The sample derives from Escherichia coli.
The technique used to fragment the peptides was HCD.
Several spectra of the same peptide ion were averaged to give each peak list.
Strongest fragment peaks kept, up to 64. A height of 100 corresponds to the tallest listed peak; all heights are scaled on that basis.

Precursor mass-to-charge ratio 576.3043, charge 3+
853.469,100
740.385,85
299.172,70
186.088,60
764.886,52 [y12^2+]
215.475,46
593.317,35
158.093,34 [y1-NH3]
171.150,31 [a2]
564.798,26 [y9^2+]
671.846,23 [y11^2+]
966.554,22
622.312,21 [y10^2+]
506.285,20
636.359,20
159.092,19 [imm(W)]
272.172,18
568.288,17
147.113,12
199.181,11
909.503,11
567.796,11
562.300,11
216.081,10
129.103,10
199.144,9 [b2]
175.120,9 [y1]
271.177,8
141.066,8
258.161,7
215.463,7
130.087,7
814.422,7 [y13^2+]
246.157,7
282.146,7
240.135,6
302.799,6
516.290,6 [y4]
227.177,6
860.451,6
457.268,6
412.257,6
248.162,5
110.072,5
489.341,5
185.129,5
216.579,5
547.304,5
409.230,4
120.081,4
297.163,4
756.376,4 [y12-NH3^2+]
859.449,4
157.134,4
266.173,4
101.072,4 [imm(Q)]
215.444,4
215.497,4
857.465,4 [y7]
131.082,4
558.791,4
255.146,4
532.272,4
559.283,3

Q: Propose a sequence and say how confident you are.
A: VVWVDDRNQVQVNR
ID confidence: confident, 99%